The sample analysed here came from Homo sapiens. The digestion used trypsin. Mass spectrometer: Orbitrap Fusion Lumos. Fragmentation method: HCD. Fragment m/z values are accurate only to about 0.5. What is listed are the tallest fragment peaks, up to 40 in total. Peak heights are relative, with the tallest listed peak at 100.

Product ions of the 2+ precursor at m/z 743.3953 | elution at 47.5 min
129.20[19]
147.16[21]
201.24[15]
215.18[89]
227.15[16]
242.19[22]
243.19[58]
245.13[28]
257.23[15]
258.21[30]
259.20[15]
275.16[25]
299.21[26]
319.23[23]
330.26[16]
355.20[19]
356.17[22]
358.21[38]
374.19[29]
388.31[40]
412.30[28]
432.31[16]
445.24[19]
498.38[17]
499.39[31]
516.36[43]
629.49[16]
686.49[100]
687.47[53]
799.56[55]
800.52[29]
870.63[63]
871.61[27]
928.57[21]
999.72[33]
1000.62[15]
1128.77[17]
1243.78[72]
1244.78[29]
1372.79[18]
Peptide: IEDEQ[+0.9840]ALGIQLQK
Match confidence: 98%
Alternative assignments: none
Modifications: deamidation on Q5; Molecular formula: C64H108N16O24; Monoisotopic mass: 1484.7722 Da; Precursor error: +2.6 ppm; Protein: Myosin-2 (MYH2, Q9UKX2); Position in protein: 1100-1112; Order not shown by the fragments: none
Peak annotations:
m/z 686.49: y6
m/z 215.18: a2
m/z 1243.78: y11
m/z 870.63: y8
m/z 243.19: b2
m/z 799.56: y7
m/z 687.47: y6 isotope
m/z 516.36: y4
m/z 388.31: y3
m/z 358.21: b3
m/z 999.72: y9
m/z 499.39: y4-NH3
m/z 258.21: y2-NH3
m/z 1244.78: y11 isotope
m/z 871.61: y8 isotope
m/z 275.16: y2
m/z 147.16: y1
m/z 129.20: y1-H2O
m/z 1372.79: y12
m/z 1128.77: y10
m/z 498.38: y4-H2O
m/z 330.26: a3
m/z 629.49: y5
m/z 257.23: y2-H2O
m/z 1000.62: y9 isotope